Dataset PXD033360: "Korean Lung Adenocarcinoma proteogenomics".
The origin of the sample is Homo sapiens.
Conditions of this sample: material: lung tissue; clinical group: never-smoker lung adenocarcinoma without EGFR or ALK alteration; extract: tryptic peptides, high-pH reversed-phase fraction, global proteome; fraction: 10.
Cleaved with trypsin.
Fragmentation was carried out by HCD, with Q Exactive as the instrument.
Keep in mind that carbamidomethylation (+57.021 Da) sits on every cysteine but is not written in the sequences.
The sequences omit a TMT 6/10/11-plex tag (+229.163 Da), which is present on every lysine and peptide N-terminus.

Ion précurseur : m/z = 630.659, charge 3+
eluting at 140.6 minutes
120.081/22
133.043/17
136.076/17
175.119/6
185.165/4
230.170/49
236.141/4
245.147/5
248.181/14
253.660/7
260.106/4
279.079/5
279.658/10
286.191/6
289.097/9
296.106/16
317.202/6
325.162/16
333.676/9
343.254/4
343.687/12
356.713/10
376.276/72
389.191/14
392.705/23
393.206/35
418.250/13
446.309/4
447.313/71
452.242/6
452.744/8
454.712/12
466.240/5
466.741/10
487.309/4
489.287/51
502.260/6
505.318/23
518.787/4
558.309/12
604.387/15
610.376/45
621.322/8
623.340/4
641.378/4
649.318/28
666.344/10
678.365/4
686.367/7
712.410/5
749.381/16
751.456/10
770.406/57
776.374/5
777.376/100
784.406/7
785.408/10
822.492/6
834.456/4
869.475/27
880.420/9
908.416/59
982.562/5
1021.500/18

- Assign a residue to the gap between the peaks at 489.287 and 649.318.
  Here the gap is 160.031, a match for cysteine (C) with carbamidomethylation with its residue mass of 160.031.

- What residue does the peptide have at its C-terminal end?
  Lysine [K].

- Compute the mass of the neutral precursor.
  The m/z less the proton mass (1.00728), all multiplied by 3, is 1888.955 Da.

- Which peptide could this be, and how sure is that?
  1. STACQMLVCYAK (confidence 99%)

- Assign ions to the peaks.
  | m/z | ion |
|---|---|
| 133.043 | imm. C(cam) |
| 136.076 | imm. Y |
| 230.170 | intact tag |
| 260.106 | internal-QM |
| 289.097 | internal-CQ |
| 317.202 | b1+ |
| 376.276 | y1+ |
| 418.250 | b2+ |
| 447.313 | y2+ |
| 489.287 | b3+ |
| 610.376 | y3+ |
| 621.322 | a4+ |
| 649.318 | b4+ |
| 749.381 | a5+ |
| 770.406 | y4+ |
| 777.376 | b5+ |
| 869.475 | y5+ |
| 880.420 | a6+ |
| 908.416 | b6+ |
| 982.562 | y6+ |
| 1021.500 | b7+ |

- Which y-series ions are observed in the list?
  y1, y2, y3, y4, y5 and y6.